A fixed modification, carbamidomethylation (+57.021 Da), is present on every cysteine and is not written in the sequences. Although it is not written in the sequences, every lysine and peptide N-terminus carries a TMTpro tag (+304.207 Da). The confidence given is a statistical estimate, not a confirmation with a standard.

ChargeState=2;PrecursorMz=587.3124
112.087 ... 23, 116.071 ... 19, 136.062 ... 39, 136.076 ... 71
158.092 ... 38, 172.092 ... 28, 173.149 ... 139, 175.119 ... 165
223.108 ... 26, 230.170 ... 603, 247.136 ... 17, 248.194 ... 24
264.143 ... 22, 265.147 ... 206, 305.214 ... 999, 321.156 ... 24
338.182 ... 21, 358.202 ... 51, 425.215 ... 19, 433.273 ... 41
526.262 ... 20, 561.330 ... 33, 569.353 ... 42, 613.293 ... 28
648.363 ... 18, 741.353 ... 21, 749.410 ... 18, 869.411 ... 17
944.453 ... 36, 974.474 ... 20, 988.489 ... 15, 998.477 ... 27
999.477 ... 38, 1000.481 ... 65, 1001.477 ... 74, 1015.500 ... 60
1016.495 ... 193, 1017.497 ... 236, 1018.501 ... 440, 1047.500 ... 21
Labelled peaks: y1 = 175.119 | y2 = 338.182 | y3 = 425.215 | y4 = 526.262 | y5 = 613.293 | y6 = 741.353 | b1 = 433.273 | b2 = 561.330 | b3 = 648.363 | b4 = 749.410 | y1-NH3 = 158.092 | y2-NH3 = 321.156 | Imm-R-NH3 = 112.087 | Imm-Y = 136.076 | intact tag = 305.214
First choice: QQSTSYR
Confidence: 0.90
Competing matches: n/a
Formula: C43[13C]7H81N13[15N]2O17; Matched intensity: 38%; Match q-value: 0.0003; Protein match: Thyroid receptor-interacting protein 11 (TRIP11, Q15643); Protein's organism: Homo sapiens; Order not shown by the fragments: none

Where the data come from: In terms of species, the sample is from Homo sapiens. Digestion of the proteins employed trypsin. Instrument: Orbitrap Exploris 480 (fragmentation by HCD).